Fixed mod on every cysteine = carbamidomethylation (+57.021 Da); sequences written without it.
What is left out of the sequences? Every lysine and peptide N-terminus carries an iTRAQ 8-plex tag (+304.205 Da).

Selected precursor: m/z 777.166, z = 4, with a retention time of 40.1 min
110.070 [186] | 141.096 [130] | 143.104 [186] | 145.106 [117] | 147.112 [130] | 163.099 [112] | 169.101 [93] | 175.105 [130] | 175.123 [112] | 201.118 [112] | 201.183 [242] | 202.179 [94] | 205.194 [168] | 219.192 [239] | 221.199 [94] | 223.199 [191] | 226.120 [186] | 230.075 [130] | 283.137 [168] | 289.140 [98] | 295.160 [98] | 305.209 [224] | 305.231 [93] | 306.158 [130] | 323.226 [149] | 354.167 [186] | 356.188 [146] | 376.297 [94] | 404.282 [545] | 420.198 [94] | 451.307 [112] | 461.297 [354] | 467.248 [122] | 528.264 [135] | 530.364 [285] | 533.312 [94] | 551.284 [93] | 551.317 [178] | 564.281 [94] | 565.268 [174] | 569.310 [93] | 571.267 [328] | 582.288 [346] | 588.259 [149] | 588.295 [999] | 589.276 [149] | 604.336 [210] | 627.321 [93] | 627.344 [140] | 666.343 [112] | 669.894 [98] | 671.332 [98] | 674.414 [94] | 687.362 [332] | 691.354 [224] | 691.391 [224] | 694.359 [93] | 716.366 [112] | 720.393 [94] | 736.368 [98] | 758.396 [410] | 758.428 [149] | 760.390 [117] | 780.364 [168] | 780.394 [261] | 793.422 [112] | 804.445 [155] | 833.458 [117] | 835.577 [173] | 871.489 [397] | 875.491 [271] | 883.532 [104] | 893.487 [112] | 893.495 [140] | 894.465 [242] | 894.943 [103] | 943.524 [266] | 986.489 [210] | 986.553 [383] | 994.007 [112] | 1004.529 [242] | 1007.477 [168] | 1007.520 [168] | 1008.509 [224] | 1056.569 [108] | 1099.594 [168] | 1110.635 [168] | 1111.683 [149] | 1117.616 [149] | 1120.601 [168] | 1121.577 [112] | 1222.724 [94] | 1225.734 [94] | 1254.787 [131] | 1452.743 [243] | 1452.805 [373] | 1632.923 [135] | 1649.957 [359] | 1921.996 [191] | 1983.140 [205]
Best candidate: no confident match

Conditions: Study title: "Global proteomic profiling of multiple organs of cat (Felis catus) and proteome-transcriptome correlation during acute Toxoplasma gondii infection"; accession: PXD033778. The sample is from Felis catus. Protein digestion was performed with trypsin. Source instrument: TripleTOF 5600.